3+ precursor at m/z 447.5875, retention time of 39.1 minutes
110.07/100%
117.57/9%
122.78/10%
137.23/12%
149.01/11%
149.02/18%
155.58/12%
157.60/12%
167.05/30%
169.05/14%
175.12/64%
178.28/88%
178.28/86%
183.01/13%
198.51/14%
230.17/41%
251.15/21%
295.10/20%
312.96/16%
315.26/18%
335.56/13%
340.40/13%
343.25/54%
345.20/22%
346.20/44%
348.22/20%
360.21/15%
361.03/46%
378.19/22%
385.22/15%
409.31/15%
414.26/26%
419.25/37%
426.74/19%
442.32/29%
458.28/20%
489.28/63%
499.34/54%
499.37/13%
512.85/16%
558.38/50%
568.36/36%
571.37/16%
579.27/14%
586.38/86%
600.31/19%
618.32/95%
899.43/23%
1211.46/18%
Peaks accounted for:
175.12 → y1 +R
489.28 → y4 +SNI
618.32 → y5 +E
378.19 → y6++ +H
899.43 → y8 +GS
343.25 → b1 +[TMT6plex]-L
442.32 → b2 +V
499.34 → b3 +G
586.38 → b4 +S
426.74 → b6++ +HE
385.22 → y3-NH3
600.31 → y5-H2O
568.36 → b4-H2O
315.26 → a1
558.38 → a4
110.07 → Imm-H
230.17 → tag ion
Proposed peptide: [TMT6plex]-LVGSHESNIR
Probability correct: 99%
Competing matches: none close
Modifications: a TMT 6/10/11-plex tag on the N-terminus
Chemical formula: C54[13C]4H98N17[15N]O18
Calculated mass: 1339.7411 Da
Share of listed intensity explained: 52%
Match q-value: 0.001
Source protein: Fibrinogen gamma chain (FGG, A0A8P0TNR1)
Observed mass: 1339.741 Da
Cleavage: one end was not made by the enzyme

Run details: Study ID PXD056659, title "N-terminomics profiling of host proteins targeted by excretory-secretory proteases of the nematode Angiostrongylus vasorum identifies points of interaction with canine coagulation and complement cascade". The study's record names Canis lupus familiaris and Angiostrongylus vasorum. The sample: material: serum; health: healthy; tmt channels: Angiostrongylus vasorum ESP-treated and PBS control, 5 dogs each; extract: post-polymer N-terminal peptides (TAILS). Digestion protease: trypsin. The instrument in this experiment was Orbitrap Fusion Lumos; ions were fragmented by HCD.